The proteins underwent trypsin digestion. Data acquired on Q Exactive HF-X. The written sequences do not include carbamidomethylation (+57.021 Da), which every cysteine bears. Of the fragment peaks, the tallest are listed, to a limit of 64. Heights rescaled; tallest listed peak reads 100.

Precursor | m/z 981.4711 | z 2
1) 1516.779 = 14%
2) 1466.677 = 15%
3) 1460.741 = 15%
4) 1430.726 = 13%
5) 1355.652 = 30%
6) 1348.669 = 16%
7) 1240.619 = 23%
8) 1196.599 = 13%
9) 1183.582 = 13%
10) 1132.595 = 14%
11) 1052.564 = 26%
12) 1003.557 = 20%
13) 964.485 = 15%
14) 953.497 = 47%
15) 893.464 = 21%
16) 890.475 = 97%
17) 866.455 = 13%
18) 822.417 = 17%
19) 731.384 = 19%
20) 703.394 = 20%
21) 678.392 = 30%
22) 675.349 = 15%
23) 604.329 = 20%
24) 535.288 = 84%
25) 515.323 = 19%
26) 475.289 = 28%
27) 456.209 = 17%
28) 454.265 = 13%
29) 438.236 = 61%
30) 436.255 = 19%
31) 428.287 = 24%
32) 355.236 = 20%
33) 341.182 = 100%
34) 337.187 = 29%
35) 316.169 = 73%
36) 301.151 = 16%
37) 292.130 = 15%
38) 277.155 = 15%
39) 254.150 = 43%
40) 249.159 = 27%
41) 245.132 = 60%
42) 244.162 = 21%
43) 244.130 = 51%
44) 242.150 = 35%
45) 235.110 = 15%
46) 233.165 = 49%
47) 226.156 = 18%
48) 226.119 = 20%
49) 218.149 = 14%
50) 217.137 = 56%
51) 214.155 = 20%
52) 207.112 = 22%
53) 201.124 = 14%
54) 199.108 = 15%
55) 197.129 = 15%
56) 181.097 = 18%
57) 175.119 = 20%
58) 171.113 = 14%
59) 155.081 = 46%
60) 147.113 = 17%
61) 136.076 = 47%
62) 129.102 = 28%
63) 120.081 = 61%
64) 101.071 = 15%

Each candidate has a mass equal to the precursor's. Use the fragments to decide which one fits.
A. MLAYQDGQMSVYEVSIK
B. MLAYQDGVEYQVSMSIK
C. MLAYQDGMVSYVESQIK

The answer is C, MLAYQDGMVSYVESQIK. Matched b and y ion counts: 6 for A, 6 for B and 12 for C.

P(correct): 0.99
What each peak is: 316.17 = b3, 245.13 = b2, 217.14 = a2, 136.08 = immonium Y, 953.50 = y8, 1355.65 = y12, 129.10 = y1-H2O, 475.29 = y4, 1052.56 = y9, 1240.62 = y11, 703.39 = y6, 604.33 = y5, 147.11 = y1, 101.07 = immonium Q, 1466.68 = y13-NH3, 1183.58 = y10, 866.46 = y7